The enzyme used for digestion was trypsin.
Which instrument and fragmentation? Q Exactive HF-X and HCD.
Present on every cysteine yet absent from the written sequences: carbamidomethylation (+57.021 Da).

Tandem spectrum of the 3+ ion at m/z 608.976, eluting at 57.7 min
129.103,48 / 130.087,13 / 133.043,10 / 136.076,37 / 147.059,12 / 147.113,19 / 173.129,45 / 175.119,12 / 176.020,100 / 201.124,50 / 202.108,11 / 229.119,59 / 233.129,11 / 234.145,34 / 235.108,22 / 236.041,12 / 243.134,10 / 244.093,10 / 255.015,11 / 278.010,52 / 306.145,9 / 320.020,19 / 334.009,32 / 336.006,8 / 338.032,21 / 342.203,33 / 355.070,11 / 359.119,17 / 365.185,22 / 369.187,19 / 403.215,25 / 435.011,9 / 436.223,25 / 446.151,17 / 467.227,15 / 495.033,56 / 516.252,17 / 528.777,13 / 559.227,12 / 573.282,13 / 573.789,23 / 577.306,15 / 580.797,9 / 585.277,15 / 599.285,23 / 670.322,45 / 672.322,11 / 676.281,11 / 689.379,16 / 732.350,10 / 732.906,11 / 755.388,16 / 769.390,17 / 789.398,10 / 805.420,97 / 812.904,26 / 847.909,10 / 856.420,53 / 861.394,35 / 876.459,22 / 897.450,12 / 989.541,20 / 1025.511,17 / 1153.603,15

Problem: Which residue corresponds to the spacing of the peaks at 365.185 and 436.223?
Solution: Taking the difference yields 71.038, in agreement with alanine (A), residue mass 71.037.

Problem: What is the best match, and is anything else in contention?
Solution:
  LSDDQIKQQVAYAMSK | confident

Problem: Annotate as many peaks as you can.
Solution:
129.103 y1-H2O
130.087 y1-NH3
136.076 immonium Y
147.113 y1
173.129 a2
201.124 b2
234.145 y2
306.145 internal-AYA
359.119 internal-DDQ
365.185 y3
436.223 y4
446.151 internal-SDDQ
577.306 y10++
599.285 y5
670.322 y6
672.322 b6
755.388 y13++
769.390 y7
812.904 y14++
847.909 y15-NH3++
856.420 y15++
897.450 y8
1025.511 y9
1153.603 y10